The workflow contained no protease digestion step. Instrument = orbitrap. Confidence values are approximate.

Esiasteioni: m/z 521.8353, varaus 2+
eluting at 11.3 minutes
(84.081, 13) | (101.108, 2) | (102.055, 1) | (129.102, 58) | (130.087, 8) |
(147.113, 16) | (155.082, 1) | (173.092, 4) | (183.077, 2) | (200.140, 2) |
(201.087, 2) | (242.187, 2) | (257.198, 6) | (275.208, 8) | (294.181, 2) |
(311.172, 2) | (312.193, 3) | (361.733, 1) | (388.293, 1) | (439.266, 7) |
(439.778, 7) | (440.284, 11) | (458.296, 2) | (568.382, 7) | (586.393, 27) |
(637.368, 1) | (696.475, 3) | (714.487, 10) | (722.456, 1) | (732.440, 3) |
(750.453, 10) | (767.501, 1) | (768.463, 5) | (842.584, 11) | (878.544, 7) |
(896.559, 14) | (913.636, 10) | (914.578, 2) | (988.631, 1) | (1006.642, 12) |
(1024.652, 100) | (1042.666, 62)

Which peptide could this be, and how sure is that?
EAKKPTIKK (99%)

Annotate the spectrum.
147.113: y1, 275.208: y2, 388.293: y3, 586.393: y5, 714.487: y6, 842.584: y7, 201.087: b2, 768.463: b7, 896.559: b8, 129.102: y1-H2O, 130.087: y1-NH3, 257.198: y2-H2O, 568.382: y5-H2O, 696.475: y6-H2O, 183.077: b2-H2O, 311.172: b3-H2O, 439.266: b4-H2O, 637.368: b6-H2O, 750.453: b7-H2O, 878.544: b8-H2O, 439.778: b8-H2O++, 102.055: a1, 173.092: a2, 1042.666: precursor, 294.181: int(PTI-H2O), 312.193: int(PTI), 84.081: K-NH3 immonium, 101.108: K immonium

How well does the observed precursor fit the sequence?
Computed m/z 521.8346, giving +1.4 ppm error.

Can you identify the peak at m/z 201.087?
m/z 201.087 = b2; the first 2 residues (EA), charge 1+.

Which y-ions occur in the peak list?
y1, y2, y3, y5, y6 and y7.